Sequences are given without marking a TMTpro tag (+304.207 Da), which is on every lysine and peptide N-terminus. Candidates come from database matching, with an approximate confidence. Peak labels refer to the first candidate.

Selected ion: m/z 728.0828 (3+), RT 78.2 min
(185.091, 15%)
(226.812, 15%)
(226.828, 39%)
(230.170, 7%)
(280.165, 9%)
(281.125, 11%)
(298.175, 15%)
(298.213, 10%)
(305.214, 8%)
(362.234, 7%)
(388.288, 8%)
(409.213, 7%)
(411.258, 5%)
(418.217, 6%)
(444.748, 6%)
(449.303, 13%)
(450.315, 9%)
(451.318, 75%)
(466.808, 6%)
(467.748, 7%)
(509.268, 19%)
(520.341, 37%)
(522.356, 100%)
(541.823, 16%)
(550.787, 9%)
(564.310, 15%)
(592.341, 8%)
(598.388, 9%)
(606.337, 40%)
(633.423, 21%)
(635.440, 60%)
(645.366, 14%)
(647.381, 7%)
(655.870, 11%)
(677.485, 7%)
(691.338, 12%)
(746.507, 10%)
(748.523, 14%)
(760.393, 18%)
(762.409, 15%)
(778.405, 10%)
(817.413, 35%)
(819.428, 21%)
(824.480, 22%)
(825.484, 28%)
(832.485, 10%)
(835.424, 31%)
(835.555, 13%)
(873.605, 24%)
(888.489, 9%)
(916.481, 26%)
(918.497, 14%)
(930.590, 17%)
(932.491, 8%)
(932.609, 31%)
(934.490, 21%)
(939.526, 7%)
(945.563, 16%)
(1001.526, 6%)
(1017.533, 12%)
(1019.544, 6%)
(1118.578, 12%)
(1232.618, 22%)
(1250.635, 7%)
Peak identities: y1 = 451.318, y2 = 522.356, y3 = 635.440, y4 = 748.523, y5 = 835.555, y6 = 932.609, y6^2 = 466.808, b1 = 362.234, b2 = 564.310, b4 = 778.405, b5 = 835.424, b6 = 934.490, b9 = 1250.635, b3-H2O = 645.366, b4-H2O = 760.393, b5-H2O = 817.413, b6-H2O = 916.481, b7-H2O = 1017.533, b8-H2O = 1118.578, b9-H2O = 1232.618, int(PS) = 185.091, int(PSL-H2O) = 280.165, int(PSL) = 298.175, int(LIA) = 298.213, int(PSLI) = 411.258, whole tag = 305.214
Proposed peptides:
  GW(+15.99)VDGVTTNPSLIAK (prob. 70%)

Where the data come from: Protease for the digest: trypsin. Measurements were performed with Orbitrap Fusion Lumos as the instrument.